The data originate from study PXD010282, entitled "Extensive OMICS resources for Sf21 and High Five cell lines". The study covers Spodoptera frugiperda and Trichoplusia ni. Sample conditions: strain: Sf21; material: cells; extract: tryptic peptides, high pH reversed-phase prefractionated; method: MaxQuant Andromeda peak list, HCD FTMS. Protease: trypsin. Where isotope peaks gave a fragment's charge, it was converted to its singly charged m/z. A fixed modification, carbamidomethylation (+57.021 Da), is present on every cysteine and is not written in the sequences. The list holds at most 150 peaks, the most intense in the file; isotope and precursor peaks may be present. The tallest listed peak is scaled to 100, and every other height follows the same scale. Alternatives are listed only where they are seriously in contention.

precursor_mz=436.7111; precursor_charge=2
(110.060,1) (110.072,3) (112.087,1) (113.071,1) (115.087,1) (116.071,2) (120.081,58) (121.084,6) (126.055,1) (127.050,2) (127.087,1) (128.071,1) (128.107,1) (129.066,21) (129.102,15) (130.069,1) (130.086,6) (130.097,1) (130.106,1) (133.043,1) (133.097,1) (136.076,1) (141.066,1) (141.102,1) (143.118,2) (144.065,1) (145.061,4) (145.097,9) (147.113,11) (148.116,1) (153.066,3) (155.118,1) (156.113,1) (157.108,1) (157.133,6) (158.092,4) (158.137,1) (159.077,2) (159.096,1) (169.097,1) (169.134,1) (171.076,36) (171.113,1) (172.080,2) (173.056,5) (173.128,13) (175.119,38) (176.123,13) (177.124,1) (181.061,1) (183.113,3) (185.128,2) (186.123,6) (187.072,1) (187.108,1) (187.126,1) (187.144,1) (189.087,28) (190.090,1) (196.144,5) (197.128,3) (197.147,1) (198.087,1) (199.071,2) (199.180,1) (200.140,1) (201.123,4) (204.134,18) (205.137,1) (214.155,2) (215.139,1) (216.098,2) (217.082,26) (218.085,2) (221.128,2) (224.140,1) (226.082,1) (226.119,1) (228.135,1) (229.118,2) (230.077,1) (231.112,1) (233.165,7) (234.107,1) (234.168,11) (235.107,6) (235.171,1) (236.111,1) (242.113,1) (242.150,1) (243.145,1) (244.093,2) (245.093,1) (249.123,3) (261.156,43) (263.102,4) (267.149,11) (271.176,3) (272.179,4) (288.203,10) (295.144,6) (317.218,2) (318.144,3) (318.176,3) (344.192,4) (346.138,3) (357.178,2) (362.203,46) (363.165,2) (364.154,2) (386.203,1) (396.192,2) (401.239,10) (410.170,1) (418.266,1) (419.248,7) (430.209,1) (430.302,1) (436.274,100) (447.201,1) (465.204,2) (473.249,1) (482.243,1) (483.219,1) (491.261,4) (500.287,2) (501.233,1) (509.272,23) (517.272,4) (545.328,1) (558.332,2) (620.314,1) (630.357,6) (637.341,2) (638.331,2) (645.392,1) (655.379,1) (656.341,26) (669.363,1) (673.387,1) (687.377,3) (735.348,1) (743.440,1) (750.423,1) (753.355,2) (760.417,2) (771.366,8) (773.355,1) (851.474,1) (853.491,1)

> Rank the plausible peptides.
TDFFTGGK 99%

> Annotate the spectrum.
y(1) at 147.113, y(2) at 204.134, y(3) at 261.156, y(4) at 362.203, y(5) at 509.272, y(6) at 656.341, y(7) at 771.366, b(2) at 217.082, b(3) at 364.154, y(1)-H2O at 129.102, y(1)-NH3 at 130.086, y(2)-H2O at 186.123, y(2)-NH3 at 187.108, y(3)-H2O at 243.145, y(4)-H2O at 344.192, y(5)-H2O at 491.261, y(6)-H2O at 638.331, y(7)-H2O at 753.355, b(2)-H2O at 199.071, b(3)-H2O at 346.138, a(2) at 189.087, int TG-H2O at 141.066, int TG at 159.077, int TGG-H2O at 198.087, int TGG at 216.098, int FT-CO at 221.128, int FT-H2O at 231.112, int DF-CO at 235.107, int FT at 249.123, int DF at 263.102, int FF-CO at 267.149, int FF at 295.144, int FTGG at 363.165, int FFT at 396.192, int DFF at 410.170, imm(F) at 120.081, imm(F) M+1 at 121.084, y(1) M+1 at 148.116, y(2)-H2O M+1 at 187.126, a(2) M+1 at 190.090, y(2) M+1 at 205.137, b(2) M+1 at 218.085, int DF-CO M+1 at 236.111